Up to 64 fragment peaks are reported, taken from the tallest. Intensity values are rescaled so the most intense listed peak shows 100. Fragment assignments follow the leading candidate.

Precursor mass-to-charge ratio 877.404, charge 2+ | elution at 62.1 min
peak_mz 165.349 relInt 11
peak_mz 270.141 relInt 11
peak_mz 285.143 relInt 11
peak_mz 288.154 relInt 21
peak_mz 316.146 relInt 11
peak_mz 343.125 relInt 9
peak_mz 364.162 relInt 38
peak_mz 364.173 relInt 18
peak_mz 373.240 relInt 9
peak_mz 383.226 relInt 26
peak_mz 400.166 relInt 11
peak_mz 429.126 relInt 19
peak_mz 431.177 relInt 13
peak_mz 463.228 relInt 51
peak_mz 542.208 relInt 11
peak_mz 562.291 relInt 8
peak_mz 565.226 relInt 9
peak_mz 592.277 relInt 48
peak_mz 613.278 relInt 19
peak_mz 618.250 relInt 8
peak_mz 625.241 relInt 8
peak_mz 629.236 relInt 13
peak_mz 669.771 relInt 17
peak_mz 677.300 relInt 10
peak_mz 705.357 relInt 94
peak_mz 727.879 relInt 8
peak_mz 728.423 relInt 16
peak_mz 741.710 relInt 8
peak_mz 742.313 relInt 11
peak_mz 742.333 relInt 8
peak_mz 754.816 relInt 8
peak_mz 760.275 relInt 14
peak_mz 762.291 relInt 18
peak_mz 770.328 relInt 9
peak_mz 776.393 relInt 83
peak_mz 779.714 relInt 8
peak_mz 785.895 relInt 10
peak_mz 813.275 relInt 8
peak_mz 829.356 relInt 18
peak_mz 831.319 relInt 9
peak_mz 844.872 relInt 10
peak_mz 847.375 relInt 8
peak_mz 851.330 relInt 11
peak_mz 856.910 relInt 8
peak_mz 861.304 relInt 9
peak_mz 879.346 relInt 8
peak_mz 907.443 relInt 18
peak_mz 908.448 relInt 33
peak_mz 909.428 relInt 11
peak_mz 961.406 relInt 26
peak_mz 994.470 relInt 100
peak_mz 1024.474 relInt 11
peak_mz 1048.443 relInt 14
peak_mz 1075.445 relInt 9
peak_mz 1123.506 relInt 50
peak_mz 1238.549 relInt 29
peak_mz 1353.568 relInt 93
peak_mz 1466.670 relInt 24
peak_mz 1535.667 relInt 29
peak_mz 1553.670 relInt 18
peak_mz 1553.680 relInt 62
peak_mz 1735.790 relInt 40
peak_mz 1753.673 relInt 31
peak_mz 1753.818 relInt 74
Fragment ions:
270.141: b3-H2O
288.154: b3
383.226: b4-H2O
431.177: SIDD internal
613.278: b6-H2O
705.357: y6
742.333: b7-H2O
776.393: y7
829.356: b8-H2O
847.375: b8
907.443: y8
994.470: y9
1123.506: y10
1238.549: y11
1353.568: y12
1466.670: y13
1535.667: y14-H2O
1553.680: y14
Match: TVSIDDESMAVEVC[+57.0215]AK
Conf.: high
Alternatives: n/a
Matched intensity: 48%
Cleavages seen: 9 of 15
Observed mass: 1752.793 Da

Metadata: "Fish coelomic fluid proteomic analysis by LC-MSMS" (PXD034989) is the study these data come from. Enzyme used for proteolysis: trypsin. Instrument: timsTOF Pro.